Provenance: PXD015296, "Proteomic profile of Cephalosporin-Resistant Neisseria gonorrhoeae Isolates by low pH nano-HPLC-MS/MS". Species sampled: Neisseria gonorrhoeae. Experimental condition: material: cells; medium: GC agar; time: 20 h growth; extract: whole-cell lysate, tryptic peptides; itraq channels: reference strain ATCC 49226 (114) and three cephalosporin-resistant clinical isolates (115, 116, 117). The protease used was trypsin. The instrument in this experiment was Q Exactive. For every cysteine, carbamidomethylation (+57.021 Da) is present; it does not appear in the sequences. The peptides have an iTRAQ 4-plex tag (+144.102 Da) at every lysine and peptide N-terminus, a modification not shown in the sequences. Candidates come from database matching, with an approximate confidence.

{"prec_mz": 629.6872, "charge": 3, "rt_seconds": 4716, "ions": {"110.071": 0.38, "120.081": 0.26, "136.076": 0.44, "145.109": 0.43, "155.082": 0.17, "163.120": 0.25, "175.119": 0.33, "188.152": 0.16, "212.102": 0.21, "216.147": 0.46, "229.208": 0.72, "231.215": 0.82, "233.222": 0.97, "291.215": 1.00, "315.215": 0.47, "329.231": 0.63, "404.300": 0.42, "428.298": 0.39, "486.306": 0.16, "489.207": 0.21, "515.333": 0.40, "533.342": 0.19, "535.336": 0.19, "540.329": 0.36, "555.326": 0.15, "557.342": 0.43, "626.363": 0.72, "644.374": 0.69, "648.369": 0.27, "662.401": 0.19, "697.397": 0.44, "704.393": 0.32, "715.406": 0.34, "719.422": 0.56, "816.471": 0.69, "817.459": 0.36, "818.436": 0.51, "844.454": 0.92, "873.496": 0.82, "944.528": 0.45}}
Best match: AVIESAEVAGPGFINLR (0.99)
Modified residues: only the fixed ones
Elemental formula: C82[13C]3H139N22[15N]O25
Error: +0.8 ppm
Protein match: Arginine--tRNA ligase (argS, Q5F835)
Protein positions: 69-85
Species: Neisseria gonorrhoeae
Neutral mass: 1886.040 Da
Specificity: one end was not made by the enzyme
Order taken from the database: I14-L16
Identified fragments: 120.081 immonium F; 145.109 tag ion; 155.082 int GP; 175.119 y1; 188.152 a1; 212.102 int GPG; 216.147 b1; 315.215 b2; 428.298 b3; 515.333 y4; 557.342 b4; 626.363 b5-H2O; 644.374 b5; 662.401 y5; 697.397 b6-H2O; 715.406 b6; 719.422 y6; 816.471 y7; 844.454 b7; 873.496 y8; 944.528 y9